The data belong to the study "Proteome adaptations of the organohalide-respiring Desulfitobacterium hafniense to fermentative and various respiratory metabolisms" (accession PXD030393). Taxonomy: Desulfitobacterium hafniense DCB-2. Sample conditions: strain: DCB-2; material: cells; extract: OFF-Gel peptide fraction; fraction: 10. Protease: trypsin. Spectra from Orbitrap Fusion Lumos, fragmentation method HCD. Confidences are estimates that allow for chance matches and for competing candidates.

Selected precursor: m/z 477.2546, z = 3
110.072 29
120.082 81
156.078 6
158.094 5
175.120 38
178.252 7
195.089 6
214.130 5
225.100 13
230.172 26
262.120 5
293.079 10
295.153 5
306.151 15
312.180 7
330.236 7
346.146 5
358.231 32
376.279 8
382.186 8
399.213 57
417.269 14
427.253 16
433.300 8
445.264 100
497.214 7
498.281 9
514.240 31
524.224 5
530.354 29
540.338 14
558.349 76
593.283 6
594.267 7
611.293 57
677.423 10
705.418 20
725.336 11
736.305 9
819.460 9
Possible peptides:
1. [TMT6plex]-QSLFNPDSHR (0.99)
Elemental formula: C59[13C]4H97N18[15N]O19; Theoretical neutral mass: 1428.7313 Da; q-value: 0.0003; Protein: DNA repair protein RecN (Dhaf_3483, B8FQ40); Position in protein: 134-143; Precursor neutral mass: 1428.742 Da; Termini: one end was not made by the enzyme; Residues the ladder does not order: none
Fragment ions: {"110.07": "immonium H", "120.08": "immonium F", "158.09": "y1-NH3", "175.12": "y1", "225.10": "internal SH", "230.17": "intact tag", "262.12": "internal FN", "295.15": "y2-NH3", "306.15": "y5++", "312.18": "y2", "330.24": "a1", "358.23": "b1", "382.19": "y3-NH3", "399.21": "y3", "417.27": "a2", "427.25": "b2-H2O", "445.26": "b2", "497.21": "y4-NH3", "514.24": "y4", "530.35": "a3", "540.34": "b3-H2O", "558.35": "b3", "593.28": "y5-H2O", "594.27": "y5-NH3", "611.29": "y5", "677.42": "a4", "705.42": "b4", "725.34": "y6", "819.46": "b5"}